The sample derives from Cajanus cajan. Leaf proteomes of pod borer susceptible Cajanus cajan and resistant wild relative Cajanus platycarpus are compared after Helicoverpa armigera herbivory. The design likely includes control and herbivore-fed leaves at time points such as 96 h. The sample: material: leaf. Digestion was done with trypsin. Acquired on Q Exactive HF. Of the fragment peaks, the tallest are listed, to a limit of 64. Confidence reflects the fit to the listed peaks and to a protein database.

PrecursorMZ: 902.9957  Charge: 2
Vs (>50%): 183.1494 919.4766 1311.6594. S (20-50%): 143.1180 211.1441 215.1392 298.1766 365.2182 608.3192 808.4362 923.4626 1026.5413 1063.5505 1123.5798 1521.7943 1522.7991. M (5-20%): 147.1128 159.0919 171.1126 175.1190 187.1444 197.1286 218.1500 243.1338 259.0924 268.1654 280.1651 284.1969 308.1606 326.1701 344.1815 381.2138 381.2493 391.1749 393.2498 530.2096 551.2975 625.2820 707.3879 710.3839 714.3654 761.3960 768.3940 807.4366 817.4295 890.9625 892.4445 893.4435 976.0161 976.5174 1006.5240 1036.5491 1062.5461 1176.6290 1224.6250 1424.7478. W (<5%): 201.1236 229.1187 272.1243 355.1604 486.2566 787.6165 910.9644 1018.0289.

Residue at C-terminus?
That is lysine (K).

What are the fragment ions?
147.11 -> y1 +K; 218.15 -> y2 +A; 365.22 -> y3 +F; 551.30 -> y4 +W; 608.32 -> y5 +G; 707.39 -> y6 +V; 808.44 -> y7 +T; 923.46 -> y8 +D; 1036.55 -> y9 +L; 1123.58 -> y10 +S; 1224.63 -> y11 +T; 1311.66 -> y12 +S; 1424.75 -> y13 +I; 1521.79 -> y14 +P; 761.40 -> y14++; 171.11 -> b2 +GI; 284.20 -> b3 +I; 381.25 -> b4 +P; 201.12 -> y2-NH3; 143.12 -> a2; 280.17 -> PIS-H2O internal; 298.18 -> PIS internal; 391.17 -> GWF internal; 486.26 -> PISTS internal; 159.09 -> Imm-W; 1522.80 -> y14 M+1

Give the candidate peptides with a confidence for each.
GIIPISTSLDTVGWFAK
Confidence: 0.99

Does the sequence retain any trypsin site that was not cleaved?
No missed sites.

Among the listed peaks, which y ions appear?
y1, y2, y3, y4, y5, y6, y7, y8, y9, y10, y11, y12, y13 and y14.

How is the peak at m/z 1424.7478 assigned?
The signal at m/z 1424.7478 is annotated y13: the last 13 residues (ISTSLDTVGWFAK), charge 1+.